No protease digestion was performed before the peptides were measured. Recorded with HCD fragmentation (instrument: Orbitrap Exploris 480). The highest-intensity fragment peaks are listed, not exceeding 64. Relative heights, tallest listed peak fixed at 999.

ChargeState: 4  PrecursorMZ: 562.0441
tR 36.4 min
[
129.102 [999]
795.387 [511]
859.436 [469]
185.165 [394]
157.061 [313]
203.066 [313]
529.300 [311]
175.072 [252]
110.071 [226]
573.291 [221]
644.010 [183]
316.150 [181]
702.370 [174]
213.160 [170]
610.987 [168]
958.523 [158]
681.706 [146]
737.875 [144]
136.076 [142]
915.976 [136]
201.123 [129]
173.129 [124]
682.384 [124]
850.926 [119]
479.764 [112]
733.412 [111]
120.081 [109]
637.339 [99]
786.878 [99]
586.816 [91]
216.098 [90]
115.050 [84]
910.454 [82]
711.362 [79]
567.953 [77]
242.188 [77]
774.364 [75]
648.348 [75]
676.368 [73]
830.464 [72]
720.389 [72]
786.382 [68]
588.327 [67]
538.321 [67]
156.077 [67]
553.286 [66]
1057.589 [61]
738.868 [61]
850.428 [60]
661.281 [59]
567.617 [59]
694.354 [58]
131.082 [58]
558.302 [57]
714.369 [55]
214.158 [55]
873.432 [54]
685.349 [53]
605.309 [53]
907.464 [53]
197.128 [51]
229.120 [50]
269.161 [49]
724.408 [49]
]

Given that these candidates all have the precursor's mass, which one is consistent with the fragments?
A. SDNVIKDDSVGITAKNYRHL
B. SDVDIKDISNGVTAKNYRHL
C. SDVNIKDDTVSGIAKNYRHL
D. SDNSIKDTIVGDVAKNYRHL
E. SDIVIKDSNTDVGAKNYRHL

SDIVIKDSNTDVGAKNYRHL (E). The b and y ions that match come to 7 for A, 7 for B, 7 for C, 9 for D and 22 for E.

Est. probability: 99%
Annotated peaks: 110.071 -> immonium H; 136.076 -> immonium Y; 175.072 -> a2; 185.165 -> int IV-CO; 201.123 -> int DI-CO; 203.066 -> b2; 213.160 -> int IV; 216.098 -> int NT; 229.120 -> int DI; 242.188 -> int IK; 269.161 -> y2; 316.150 -> b3; 479.764 -> y8++; 529.300 -> y9++; 553.286 -> b16+++; 573.291 -> y15+++; 586.816 -> y10++; 588.327 -> y4; 610.987 -> y16+++; 637.339 -> y11++; 644.010 -> y17+++; 681.706 -> y18+++; 685.349 -> y5-NH3; 694.354 -> y12++; 702.370 -> y5; 737.875 -> y13++; 786.382 -> y14-H2O++; 786.878 -> y14-NH3++; 795.387 -> y14++; 830.464 -> y6; 850.428 -> y15-H2O++; 850.926 -> y15-NH3++; 859.436 -> y15++; 907.464 -> y16-NH3++; 915.976 -> y16++; 958.523 -> y8; 1057.589 -> y9